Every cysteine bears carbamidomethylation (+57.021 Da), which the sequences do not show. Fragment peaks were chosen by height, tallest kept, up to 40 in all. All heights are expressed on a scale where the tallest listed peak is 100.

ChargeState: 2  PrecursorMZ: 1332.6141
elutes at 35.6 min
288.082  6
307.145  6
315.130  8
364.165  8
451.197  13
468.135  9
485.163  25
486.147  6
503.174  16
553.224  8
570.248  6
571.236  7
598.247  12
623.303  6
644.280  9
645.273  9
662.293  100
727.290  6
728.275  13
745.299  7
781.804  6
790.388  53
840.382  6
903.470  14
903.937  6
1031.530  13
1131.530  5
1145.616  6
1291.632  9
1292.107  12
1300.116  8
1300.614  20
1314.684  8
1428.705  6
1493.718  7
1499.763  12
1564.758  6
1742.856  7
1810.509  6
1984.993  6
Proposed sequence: DGDNTIELNEANSM(+15.99)IQIKPNSGCK, 0.99
Modifications: oxidation on M14; Share of listed intensity explained: 74%; Backbone bonds with an ion: 10 of 23
Fragment assignments: y2 at 307.145, y3 at 364.165, y4 at 451.197, y6 at 662.293, y7 at 790.388, y8 at 903.470, y9 at 1031.530, b3 at 288.082, b5 at 503.174, b7 at 745.299, y6-H2O at 644.280, y12-CH4SO at 1314.684, y14-CH4SO at 1499.763, y16-CH4SO at 1742.856, b5-H2O at 485.163, b5-NH3 at 486.147, b6-H2O at 598.247, b7-H2O at 727.290, b7-NH3 at 728.275, b8-H2O at 840.382, p-CH4SO++ at 1300.614, int. NEA at 315.130

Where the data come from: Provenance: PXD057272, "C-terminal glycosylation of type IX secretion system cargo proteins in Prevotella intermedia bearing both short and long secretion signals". This one is from Prevotella intermedia ATCC 25611 = DSM 20706. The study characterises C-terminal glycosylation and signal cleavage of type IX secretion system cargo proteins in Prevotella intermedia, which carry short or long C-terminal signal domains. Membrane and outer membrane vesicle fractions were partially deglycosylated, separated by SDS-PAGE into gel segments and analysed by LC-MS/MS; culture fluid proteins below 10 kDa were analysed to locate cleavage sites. Recorded for this sample: strain: ATCC 25611; medium: brain-heart infusion and tryptic soy broth with hemin, vitamin K and cysteine; time: 24 h growth. Proteins were cut into peptides with trypsin. Instrument for these spectra: Orbitrap Fusion Lumos.